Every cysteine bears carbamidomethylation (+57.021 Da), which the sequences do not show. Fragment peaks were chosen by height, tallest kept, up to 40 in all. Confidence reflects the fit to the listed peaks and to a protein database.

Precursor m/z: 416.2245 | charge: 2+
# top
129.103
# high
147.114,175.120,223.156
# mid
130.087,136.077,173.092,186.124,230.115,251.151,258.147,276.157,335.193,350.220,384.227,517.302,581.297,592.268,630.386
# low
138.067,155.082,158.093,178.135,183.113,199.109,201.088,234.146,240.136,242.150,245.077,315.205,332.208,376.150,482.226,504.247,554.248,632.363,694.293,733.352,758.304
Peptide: HIVM[Oxidation]TSK
How sure: firm
Mods: oxidation on M4
Elemental formula: C35H62N10O11S
Calculated mass: 830.4320 Da
Matched intensity: 61%
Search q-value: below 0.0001
Precursor neutral mass: 830.434 Da
Residues whose order the peaks leave open: H1-I2
Peak assignments: 129.103 y1-H2O+; 223.156 a2+; 147.114 y1+; 517.302 y5-CH4SO+; 130.087 y1-NH3+; 251.151 b2+; 384.227 prec-CH4SO++; 581.297 y5+; 630.386 y6-CH4SO+; 335.193 y3+; 350.220 b3+; 332.208 b3-H2O+; 234.146 y2+; 482.226 y4+

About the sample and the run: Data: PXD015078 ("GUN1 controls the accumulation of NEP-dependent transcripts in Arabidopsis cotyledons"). Sample from Arabidopsis thaliana. Conditions of this sample: strain: Col-0; genotype: wild type; material: seedlings (cotyledons); treatment: lincomycin; time: 6 days after sowing; extract: soluble protein fraction. Proteolytic enzyme: trypsin. Measurements were performed with Q Exactive as the instrument.